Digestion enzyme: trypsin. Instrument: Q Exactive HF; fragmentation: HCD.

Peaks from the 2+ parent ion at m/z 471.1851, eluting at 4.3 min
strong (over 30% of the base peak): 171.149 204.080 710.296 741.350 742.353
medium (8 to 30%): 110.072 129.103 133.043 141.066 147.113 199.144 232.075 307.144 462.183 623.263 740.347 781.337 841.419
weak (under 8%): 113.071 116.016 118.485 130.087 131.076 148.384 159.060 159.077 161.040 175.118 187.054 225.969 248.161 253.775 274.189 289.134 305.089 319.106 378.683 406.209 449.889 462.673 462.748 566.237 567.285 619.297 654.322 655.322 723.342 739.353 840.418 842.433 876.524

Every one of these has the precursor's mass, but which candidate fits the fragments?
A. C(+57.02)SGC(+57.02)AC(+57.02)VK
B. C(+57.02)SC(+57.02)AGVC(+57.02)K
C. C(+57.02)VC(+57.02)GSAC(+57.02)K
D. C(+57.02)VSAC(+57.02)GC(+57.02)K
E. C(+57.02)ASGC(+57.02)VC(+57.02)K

Answer: E
How many b and y ions match? 4 for A, 4 for B, 3 for C, 3 for D and 9 for E.

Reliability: 99%
Matched peaks: 129.103 = y1-H2O, 130.087 = y1-NH3, 133.043 = a1, 147.113 = y1, 204.080 = a2, 232.075 = b2, 289.134 = y2-H2O, 305.089 = int. SGC(+57.02), 307.144 = y2, 319.106 = b3, 406.209 = y3, 462.183 = precursor-H2O^2+, 462.673 = precursor-NH3^2+, 566.237 = y4, 623.263 = y5, 710.296 = y6, 781.337 = y7